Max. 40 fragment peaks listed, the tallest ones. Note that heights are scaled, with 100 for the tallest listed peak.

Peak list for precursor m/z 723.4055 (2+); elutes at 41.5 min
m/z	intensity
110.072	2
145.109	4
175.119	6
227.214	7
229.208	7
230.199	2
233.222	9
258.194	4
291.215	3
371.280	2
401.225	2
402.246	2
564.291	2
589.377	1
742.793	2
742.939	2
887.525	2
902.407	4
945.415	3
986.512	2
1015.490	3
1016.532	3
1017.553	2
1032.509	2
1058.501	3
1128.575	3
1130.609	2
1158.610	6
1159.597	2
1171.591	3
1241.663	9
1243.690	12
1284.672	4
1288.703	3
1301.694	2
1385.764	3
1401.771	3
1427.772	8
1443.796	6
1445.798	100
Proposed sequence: (+144.10)-LIIGTNHENIR plus a sodium ion in place of a proton (+21.982 Da), site not determined - possible, 40%
Measured neutral mass: 1444.796 Da
Assignments:
110.072	2	immonium H
145.109	4	whole tag
175.119	6	y1
227.214	7	unknown
229.208	7	unknown
230.199	2	a1
233.222	9	unknown
258.194	4	b1
291.215	3	unknown
371.280	2	b2
401.225	2	unknown
402.246	2	y3
564.291	2	unknown
589.377	1	unknown
742.793	2	unknown
742.939	2	unknown
887.525	2	unknown
902.407	4	unknown
945.415	3	y8-NH3
986.512	2	unknown
1015.490	3	unknown
1016.532	3	unknown
1017.553	2	unknown
1032.509	2	unknown
1058.501	3	y9-NH3
1128.575	3	unknown
1130.609	2	a9
1158.610	6	b9
1159.597	2	unknown
1171.591	3	y10-NH3
1241.663	9	unknown
1243.690	12	unknown
1284.672	4	unknown
1288.703	3	unknown
1301.694	2	unknown
1385.764	3	unknown
1401.771	3	unknown
1427.772	8	unknown
1443.796	6	unknown
1445.798	100	precursor

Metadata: Taxon: Neisseria gonorrhoeae. Recorded for this sample: material: cells; medium: GC agar; time: 20 h growth; extract: whole-cell lysate, tryptic peptides; itraq channels: reference strain ATCC 49226 (114) and three cephalosporin-resistant clinical isolates (115, 116, 117). Digestion: trypsin. Spectrometer: Q Exactive.